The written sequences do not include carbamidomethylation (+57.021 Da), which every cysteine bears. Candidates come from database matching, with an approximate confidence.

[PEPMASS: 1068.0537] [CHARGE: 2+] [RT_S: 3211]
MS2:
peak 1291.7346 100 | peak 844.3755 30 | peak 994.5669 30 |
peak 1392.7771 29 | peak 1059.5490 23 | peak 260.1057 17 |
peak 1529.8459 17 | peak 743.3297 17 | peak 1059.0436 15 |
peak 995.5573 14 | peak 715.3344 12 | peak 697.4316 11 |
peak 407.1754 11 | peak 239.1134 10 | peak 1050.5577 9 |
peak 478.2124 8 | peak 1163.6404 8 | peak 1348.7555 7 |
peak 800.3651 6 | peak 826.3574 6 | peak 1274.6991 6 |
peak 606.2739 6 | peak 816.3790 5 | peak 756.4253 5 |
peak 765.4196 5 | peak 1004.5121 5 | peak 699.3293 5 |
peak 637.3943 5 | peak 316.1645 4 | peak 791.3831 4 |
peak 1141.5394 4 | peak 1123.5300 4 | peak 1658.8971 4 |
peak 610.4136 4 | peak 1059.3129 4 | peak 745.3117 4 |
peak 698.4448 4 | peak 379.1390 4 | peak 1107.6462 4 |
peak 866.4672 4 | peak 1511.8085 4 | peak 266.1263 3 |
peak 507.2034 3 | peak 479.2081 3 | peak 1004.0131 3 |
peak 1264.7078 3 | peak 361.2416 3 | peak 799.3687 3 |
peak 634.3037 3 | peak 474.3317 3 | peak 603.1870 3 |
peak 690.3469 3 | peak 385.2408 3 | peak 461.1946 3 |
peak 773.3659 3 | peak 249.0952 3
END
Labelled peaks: 610.4136 is y5, 697.4316 is y6, 994.5669 is y9, 1107.6462 is y10, 1291.7346 is y12, 1392.7771 is y13, 1529.8459 is y14, 765.4196 is y14++, 260.1057 is b2, 407.1754 is b3, 478.2124 is b4, 606.2739 is b5, 743.3297 is b6, 844.3755 is b7, 1141.5394 is b10, 1274.6991 is y12-NH3, 1511.8085 is y14-H2O, 756.4253 is y14-H2O++, 826.3574 is b7-H2O, 1123.5300 is b10-H2O, 715.3344 is a6, 816.3790 is a7, 1059.0436 is precursor-H2O++, 1059.5490 is precursor-NH3++, 239.1134 is int(HT), 266.1263 is int(QH), 507.2034 is int(CFAQ)
Candidates, best first:
1. VCFAQHTPSLPAESPRPLK | 99%
Formula: C95H151N27O27S | Theoretical neutral mass: 2134.0993 Da | Error: -3.0 ppm | Backbone bonds with an ion: 10 of 18 | Protein match: H(+)/Cl(-) exchange transporter 3 (CLCN3, P51790) | Residues: 732-750 | Species: Homo sapiens | Observed mass: 2134.093 Da

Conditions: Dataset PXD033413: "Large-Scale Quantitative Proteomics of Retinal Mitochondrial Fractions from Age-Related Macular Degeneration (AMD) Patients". Sampled organism(s): Homo sapiens. Recorded for this sample: material: retinal pigment epithelium, organelle-enriched fraction; clinical group: early AMD (Minnesota Grading System stage 2). Protease for the digest: trypsin. Mass spectrometer: Orbitrap Fusion Lumos.